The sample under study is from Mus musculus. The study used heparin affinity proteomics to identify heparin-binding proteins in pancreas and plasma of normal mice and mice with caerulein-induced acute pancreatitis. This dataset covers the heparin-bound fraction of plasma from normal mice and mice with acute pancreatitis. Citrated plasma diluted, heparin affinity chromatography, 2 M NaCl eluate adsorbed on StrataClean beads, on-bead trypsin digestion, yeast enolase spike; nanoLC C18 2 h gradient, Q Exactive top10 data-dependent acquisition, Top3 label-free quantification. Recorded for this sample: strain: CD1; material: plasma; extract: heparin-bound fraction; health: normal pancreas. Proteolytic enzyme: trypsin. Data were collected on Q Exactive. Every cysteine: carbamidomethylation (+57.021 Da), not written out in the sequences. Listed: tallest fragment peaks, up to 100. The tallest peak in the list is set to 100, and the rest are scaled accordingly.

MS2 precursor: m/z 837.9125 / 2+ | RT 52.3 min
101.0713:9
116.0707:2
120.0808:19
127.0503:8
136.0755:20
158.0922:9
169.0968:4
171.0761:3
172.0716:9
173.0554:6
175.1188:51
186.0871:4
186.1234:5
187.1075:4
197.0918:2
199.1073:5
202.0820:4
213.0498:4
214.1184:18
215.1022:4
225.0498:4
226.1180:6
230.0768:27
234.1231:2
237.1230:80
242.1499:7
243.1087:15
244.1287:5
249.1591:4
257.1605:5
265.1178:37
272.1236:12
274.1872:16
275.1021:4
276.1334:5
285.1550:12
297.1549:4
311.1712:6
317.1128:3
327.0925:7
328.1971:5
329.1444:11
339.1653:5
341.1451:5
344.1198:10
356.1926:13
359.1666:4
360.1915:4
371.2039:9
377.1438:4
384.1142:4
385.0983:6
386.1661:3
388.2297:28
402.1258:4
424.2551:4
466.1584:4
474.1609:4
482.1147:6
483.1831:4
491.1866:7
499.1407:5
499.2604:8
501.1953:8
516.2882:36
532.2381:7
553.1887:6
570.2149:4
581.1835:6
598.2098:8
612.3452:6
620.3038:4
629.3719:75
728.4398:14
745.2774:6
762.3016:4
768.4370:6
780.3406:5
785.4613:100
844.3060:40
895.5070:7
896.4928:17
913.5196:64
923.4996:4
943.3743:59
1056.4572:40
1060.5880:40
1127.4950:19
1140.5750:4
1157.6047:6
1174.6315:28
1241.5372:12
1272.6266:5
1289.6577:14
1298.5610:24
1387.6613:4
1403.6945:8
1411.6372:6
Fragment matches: 101.0713 is imm. Q; 120.0808 is imm. F; 158.0922 is y1-NH3; 173.0554 is b2; 175.1188 is y1; 186.0871 is internal QG; 186.1234 is internal VN-CO; 187.1075 is internal DV-CO; 202.0820 is internal ND-CO; 214.1184 is internal VN; 215.1022 is internal DV; 230.0768 is internal ND; 242.1499 is internal LQ; 243.1087 is internal QN; 244.1287 is a3; 257.1605 is y2-NH3; 272.1236 is b3; 274.1872 is y2; 276.1334 is internal FQ; 285.1550 is internal QGV; 329.1444 is internal DVN; 344.1198 is internal NDN; 356.1926 is internal LQN; 371.2039 is y3-NH3; 377.1438 is internal DNF; 386.1661 is b4; 388.2297 is y3; 483.1831 is b5-H2O; 491.1866 is internal NDNF; 499.2604 is y4-NH3; 501.1953 is b5; 516.2882 is y4; 598.2098 is b6-NH3; 612.3452 is y5-NH3; 629.3719 is y5; 728.4398 is y6; 745.2774 is b7-NH3; 762.3016 is b7; 768.4370 is y7-NH3; 785.4613 is y7; 896.4928 is y8-NH3; 913.5196 is y8; 1060.5880 is y9; 1157.6047 is y10-NH3; 1174.6315 is y10; 1272.6266 is y11-NH3; 1289.6577 is y11; 1403.6945 is y12
Best candidate: GDVNDNFQGVLQNVR
ID confidence: very high, 99%
Mods: none; Formula: C70H111N23O25; Theoretical neutral mass: 1673.8121 Da; Error: -1.0 ppm; Share of listed intensity explained: 60%; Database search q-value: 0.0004; Neutral mass: 1673.810 Da